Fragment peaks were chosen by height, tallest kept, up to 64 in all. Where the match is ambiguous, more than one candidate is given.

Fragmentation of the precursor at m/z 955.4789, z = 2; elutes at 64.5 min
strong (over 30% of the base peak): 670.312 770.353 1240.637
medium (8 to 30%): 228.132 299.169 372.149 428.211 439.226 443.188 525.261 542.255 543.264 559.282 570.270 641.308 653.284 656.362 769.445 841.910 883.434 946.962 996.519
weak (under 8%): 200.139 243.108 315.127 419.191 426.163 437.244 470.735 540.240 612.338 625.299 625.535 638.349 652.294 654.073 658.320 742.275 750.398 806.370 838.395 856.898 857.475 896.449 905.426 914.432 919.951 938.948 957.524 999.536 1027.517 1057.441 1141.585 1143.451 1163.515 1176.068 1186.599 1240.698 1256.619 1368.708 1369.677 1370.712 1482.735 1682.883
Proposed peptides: {"[+57.0215]-AVAENQPFLIEAMTYR": "75%"}
Neutral mass: 1908.943 Da
Marked peaks: 439.226 is y3, 570.270 is y4, 641.308 is y5, 770.353 is y6, 883.434 is y7, 996.519 is y8, 1240.637 is y10, 1368.708 is y11, 1482.735 is y12, 841.910 is y14²⁺, 228.132 is b2, 299.169 is b3, 428.211 is b4, 542.255 is b5, 670.312 is b6, 914.432 is b8, 1027.517 is b9, 652.294 is b6-H2O, 653.284 is b6-NH3, 200.139 is a2, 946.962 is precursor-NH3²⁺, 243.108 is int. NQ, 315.127 is int. AEN, 372.149 is int. ENQ, 443.188 is int. AENQ

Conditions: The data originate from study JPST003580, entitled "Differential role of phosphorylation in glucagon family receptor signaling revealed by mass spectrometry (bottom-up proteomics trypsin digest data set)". Taxon: Homo sapiens. Protease for the digest: trypsin.